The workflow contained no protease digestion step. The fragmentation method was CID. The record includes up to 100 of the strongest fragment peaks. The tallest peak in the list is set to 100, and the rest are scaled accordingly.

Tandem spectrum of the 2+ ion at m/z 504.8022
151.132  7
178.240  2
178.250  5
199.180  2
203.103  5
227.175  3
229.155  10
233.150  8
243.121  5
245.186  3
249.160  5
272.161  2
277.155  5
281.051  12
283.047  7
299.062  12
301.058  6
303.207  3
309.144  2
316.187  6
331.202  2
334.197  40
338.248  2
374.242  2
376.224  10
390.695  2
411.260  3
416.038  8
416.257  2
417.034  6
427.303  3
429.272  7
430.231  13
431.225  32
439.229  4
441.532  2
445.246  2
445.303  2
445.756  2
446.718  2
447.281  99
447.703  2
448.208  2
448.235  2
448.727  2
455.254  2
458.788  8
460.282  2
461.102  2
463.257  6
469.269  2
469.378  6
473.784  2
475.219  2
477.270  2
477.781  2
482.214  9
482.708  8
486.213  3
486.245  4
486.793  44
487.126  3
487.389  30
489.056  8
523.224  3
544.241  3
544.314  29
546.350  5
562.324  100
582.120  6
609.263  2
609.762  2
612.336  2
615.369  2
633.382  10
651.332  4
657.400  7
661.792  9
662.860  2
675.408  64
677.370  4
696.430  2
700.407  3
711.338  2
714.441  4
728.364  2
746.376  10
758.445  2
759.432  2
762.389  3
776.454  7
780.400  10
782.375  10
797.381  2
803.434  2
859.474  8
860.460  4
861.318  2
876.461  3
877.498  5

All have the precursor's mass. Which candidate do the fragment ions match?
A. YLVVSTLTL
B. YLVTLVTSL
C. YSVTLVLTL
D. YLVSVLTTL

Selected: D, YLVSVLTTL.

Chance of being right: 0.99
Annotated peaks: 562.324 -> b5+; 447.281 -> y4+; 675.408 -> b6+; 334.197 -> y3+; 544.314 -> b5-H2O+; 376.224 -> b3+; 633.382 -> y6+; 233.150 -> y2+; 657.400 -> b6-H2O+; 776.454 -> b7+; 429.272 -> y4-H2O+; 316.187 -> y3-H2O+; 463.257 -> b4+; 546.350 -> y5+; 249.160 -> a2+; 277.155 -> b2+; 877.498 -> b8+; 203.103 -> int(TT); 714.441 -> y7-H2O+; 758.445 -> b7-H2O+; 445.246 -> b4-H2O+; 615.369 -> y6-H2O+